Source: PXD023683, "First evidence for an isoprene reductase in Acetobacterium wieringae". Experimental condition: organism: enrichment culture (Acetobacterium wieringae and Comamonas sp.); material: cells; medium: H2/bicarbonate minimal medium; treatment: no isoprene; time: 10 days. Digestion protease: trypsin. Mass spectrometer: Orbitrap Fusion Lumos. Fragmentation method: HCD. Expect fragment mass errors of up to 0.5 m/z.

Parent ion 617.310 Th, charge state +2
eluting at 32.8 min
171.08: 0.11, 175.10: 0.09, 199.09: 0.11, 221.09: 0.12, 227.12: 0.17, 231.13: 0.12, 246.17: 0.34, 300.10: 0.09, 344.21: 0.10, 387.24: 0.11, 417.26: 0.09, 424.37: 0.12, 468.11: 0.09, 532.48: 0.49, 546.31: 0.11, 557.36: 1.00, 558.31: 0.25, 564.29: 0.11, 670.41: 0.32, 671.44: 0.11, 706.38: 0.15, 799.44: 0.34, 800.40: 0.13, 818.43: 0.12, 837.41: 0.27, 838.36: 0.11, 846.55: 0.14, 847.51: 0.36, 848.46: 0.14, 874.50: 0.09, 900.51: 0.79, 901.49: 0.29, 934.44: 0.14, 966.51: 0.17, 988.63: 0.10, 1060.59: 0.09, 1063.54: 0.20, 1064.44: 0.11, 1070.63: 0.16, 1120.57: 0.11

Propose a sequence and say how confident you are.
LGESPEAFIDR
Confidence in the match: 0.99

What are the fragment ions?
y1 175.10; y7 847.51; y7++ 424.37; y8 934.44; y8++ 468.11; y9 1063.54; y9++ 532.48; y10 1120.57; b2 171.08; b3 300.10; b4 387.24; y7 13C 848.46; y9 13C 1064.44